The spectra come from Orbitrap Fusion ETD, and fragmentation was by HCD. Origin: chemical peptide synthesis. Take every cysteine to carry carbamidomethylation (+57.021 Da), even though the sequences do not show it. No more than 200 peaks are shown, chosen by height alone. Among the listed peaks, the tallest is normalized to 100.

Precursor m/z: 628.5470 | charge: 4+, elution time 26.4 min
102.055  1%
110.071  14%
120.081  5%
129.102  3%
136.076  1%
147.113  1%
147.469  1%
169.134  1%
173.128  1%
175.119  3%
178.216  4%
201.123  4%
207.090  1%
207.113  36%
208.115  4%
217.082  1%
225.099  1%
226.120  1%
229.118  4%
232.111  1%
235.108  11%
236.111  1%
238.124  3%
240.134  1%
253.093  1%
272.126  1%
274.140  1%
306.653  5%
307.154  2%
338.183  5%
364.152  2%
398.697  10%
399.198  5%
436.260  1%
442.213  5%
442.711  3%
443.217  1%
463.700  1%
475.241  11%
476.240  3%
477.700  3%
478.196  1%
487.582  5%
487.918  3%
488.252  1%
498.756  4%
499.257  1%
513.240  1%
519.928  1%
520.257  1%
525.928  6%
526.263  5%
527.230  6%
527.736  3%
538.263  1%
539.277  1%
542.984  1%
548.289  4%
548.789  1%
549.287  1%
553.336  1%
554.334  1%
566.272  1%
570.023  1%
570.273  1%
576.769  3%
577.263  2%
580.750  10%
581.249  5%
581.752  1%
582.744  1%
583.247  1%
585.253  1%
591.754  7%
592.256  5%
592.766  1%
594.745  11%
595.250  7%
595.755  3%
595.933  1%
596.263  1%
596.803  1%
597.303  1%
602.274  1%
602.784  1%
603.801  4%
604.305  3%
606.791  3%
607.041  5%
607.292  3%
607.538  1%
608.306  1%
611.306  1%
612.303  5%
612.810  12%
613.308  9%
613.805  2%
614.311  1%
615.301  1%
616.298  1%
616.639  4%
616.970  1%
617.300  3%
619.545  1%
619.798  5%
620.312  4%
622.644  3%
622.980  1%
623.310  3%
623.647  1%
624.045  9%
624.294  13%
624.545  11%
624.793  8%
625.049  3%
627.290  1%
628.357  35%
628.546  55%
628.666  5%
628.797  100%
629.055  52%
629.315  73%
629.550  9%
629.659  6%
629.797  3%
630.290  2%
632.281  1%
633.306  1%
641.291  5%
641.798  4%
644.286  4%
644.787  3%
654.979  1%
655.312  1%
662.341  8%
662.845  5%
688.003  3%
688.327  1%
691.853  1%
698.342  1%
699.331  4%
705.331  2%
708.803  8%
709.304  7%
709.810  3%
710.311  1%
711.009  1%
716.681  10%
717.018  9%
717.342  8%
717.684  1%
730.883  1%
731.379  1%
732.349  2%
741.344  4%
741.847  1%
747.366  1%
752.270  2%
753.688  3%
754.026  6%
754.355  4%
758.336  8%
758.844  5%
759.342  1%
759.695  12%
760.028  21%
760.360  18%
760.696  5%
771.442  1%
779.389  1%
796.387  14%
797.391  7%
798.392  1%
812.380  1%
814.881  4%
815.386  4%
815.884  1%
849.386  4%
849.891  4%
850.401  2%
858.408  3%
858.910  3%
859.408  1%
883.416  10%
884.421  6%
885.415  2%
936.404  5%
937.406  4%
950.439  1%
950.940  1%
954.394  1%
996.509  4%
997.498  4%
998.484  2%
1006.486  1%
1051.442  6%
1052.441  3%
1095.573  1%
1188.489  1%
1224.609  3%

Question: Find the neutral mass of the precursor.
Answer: 2510.159 Da, calculated as (m/z − 1.00728) × 4.

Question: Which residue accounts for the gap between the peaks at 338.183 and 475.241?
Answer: That is a gap of 137.058, so it matches histidine (H) (residue mass 137.059).

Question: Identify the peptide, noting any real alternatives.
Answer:
1) SFESVDRDDHVEVLSPSHHYR	0.99

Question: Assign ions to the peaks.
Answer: imm E (102.06) | imm H (110.07) | imm F (120.08) | imm Y (136.08) | internal-LS-CO (173.13) | y1 (175.12) | internal-LS (201.12) | internal-SH-H2O (207.09) | a2 (207.11) | a2 iso1 (208.12) | internal-ES (217.08) | internal-SH (225.10) | internal-VE (229.12) | b2 (235.11) | b2 iso1 (236.11) | y3++ (238.12) | internal-DH (253.09) | internal-SPS (272.13) | y4++ (306.65) | y4++ iso1 (307.15) | y2 (338.18) | b3 (364.15) | y6++ (398.70) | y6++ iso1 (399.20) | y7++ (442.21) | y7++ iso1 (442.71) | y7++ iso2 (443.22) | y3 (475.24) | y3 iso1 (476.24) | y12+++ (487.58) | y12+++ iso1 (487.92) | y12+++ iso2 (488.25) | y8++ (498.76) | y8++ iso1 (499.26) | y13+++ (525.93) | y13+++ iso1 (526.26) | y9-H2O++ (539.28) | y9++ (548.29) | y9++ iso1 (548.79) | y9++ iso2 (549.29) | y19++++ (570.02) | y19++++ iso1 (570.27) | b10++ (594.75) | b10++ iso1 (595.25) | b10++ iso2 (595.76) | b10++ iso3 (596.26) | y10-H2O++ (603.80) | y10-H2O++ iso1 (604.31) | y20++++ (606.79) | y20++++ iso1 (607.04) | y20++++ iso2 (607.29) | y20++++ iso3 (607.54) | y4 (612.30) | y10++ (612.81) | y10++ iso1 (613.31) | y10++ iso2 (613.81) | y10++ iso3 (614.31) | precursor-H2O++++ (624.05) | precursor-NH3++++ (624.29) | precursor-NH3++++ iso1 (624.55) | precursor-NH3++++ iso2 (624.79) | precursor-NH3++++ iso3 (625.05) | precursor++++ (628.55) | precursor++++ iso1 (628.80) | precursor++++ iso2 (629.06) | precursor++++ iso3 (629.32) | b11++ (644.29) | b11++ iso1 (644.79) | y11++ (662.34) | y11++ iso1 (662.85) | y5 (699.33) | b12++ (708.80) | b12++ iso1 (709.30) | b12++ iso2 (709.81) | b12++ iso3 (710.31) | y18+++ (716.68) | y18+++ iso1 (717.02) | y18+++ iso2 (717.34) | y18+++ iso3 (717.68) | y12++ (730.88) | y12++ iso1 (731.38) | b13++ (758.34) | b13++ iso1 (758.84) | b13++ iso2 (759.34) | y19+++ (759.70) | y19+++ iso1 (760.03) | y19+++ iso2 (760.36) | y19+++ iso3 (760.70) | y6 (796.39) | y6 iso1 (797.39) | y6 iso2 (798.39) | b14++ (814.88) | b14++ iso1 (815.39) | b14++ iso2 (815.88) | b15-H2O++ (849.39) | b15-H2O++ iso1 (849.89) | b15-H2O++ iso2 (850.40) | b15++ (858.41) | b15++ iso1 (858.91) | b15++ iso2 (859.41) | y7 (883.42) | y7 iso1 (884.42) | y7 iso2 (885.42) | b8 (936.40) | b8 iso1 (937.41) | b17++ (950.44) | b17++ iso1 (950.94) | y8 (996.51) | y8 iso1 (997.50) | b9 (1051.44) | b9 iso1 (1052.44) | y9 (1095.57) | b10 (1188.49) | y10 (1224.61)